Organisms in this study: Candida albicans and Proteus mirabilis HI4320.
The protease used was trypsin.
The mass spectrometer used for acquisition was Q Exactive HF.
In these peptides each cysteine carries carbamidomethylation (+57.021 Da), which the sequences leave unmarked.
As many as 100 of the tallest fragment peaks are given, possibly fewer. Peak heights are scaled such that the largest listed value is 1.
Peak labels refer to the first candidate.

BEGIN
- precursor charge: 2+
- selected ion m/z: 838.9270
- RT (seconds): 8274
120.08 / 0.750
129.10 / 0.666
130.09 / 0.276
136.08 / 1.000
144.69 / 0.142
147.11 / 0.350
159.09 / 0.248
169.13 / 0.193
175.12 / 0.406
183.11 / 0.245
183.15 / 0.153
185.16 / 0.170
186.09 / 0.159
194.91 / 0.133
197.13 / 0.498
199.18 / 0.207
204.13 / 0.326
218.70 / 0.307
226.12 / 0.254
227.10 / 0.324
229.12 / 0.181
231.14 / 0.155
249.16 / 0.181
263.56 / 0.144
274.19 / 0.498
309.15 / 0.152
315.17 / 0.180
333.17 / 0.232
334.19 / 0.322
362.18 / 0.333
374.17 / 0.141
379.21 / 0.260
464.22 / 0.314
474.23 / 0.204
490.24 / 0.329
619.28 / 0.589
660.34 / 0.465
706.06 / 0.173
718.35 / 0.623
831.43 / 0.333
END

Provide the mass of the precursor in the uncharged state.
Neutral mass = 2 × (m/z − 1.00728) = 1675.839 Da.

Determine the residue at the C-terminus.
Lysine (K).

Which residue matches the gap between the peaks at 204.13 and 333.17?
Taking the difference yields 129.04, in agreement with glutamate (E), residue mass 129.04.

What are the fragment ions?
y1-H2O = 129.10, y1-NH3 = 130.09, y1 = 147.11, W immonium = 159.09, a2 = 197.13, y2 = 204.13, internal EV = 229.12, y3-H2O = 315.17, y3 = 333.17, a3 = 334.19, b3 = 362.18, y4 = 464.22, b4 = 490.24, b5 = 619.28, y6 = 660.34, b6 = 718.35, b7 = 831.43

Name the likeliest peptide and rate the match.
1. [Gln->pyro-Glu]-QLHQEVIWPVMEGK [0.99]

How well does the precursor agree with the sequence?
By calculation the m/z is 838.9269, which means an error of +0.1 ppm.

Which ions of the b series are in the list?
b3, b4, b5, b6 and b7.

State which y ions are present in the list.
y1, y2, y3, y4 and y6.

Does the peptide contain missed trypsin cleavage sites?
Missed sites: 0.